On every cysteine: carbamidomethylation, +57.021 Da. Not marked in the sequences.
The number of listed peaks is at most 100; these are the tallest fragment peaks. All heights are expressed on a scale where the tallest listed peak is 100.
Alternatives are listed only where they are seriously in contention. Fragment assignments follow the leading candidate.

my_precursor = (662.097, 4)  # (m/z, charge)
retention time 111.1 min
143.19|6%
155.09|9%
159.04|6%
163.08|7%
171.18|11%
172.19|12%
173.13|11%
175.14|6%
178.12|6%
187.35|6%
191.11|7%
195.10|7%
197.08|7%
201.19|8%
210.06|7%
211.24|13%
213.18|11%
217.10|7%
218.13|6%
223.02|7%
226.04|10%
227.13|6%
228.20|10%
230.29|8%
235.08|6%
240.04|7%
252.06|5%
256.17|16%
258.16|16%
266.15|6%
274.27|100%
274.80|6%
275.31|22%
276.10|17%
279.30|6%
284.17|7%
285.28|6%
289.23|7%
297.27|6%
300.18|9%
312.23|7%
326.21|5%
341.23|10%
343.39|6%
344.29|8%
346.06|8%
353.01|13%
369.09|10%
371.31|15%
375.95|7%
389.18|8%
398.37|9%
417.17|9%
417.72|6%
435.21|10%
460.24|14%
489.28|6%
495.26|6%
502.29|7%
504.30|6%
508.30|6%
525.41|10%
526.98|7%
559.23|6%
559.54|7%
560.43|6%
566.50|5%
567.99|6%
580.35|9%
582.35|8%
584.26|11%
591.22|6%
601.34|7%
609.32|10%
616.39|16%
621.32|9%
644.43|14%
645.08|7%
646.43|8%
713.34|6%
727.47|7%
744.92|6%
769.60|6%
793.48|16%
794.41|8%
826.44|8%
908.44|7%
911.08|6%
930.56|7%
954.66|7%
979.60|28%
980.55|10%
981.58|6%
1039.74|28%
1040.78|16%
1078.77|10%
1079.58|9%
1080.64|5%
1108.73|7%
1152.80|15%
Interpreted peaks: y3 +LEK (389.18); y4 +L (502.29); y6 +SG (646.43); y7 +F (793.48); y8 +D (908.44); y9 +A (979.60); y10 +V (1078.77); b1 +(carb)-Q (172.19); b2 +K (300.18); b4 +PQ (525.41); y2-H2O (258.16); y3-H2O (371.31); b4-NH3 (508.30); b5-NH3 (621.32); y7 M+1 (794.41)
Top hit: (carb)-QKPQITEEQLETVVADFSGLLEK, probability 0.90
Calculated mass: 2644.3596 Da | Explained intensity: 17% | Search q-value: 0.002

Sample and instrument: Protease for the digest: trypsin. Peptide fragmentation: HCD. The fragment scans are low resolution (about ±0.5 m/z).